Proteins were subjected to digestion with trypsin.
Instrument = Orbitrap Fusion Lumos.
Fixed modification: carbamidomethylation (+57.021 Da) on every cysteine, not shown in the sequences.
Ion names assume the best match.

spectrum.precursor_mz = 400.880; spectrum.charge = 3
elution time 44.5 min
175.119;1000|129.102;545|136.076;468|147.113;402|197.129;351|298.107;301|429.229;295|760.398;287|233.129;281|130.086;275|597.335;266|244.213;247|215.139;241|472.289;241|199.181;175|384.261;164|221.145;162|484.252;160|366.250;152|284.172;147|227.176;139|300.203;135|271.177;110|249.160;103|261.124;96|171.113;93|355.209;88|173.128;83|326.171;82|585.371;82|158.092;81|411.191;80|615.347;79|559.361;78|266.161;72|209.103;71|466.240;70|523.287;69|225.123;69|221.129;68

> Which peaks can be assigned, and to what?
147.113 y1 +K, 284.172 y2 +H, 355.209 y3 +A, 484.252 y4 +E, 597.335 y5 +L, 760.398 y6 +Y, 429.229 y7^2 +P, 129.102 y1-H2O, 130.086 y1-NH3, 266.161 y2-H2O, 466.240 y4-H2O, 225.123 b2-H2O, 326.171 b3-H2O, 215.139 a2, 136.076 imm(Y)

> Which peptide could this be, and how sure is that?
ELTPYLEAHK (0.99)

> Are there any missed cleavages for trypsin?
Missed sites: 0.

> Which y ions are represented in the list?
y1, y2, y3, y4, y5, y6 and y7.

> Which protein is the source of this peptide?
Vacuolar protein sorting 26 (EHI_162540, C4MAP0), residues 150 to 159.

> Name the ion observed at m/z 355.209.
m/z 355.209 is assigned as y3, that is, the last 3 residues (AHK), charge 1+.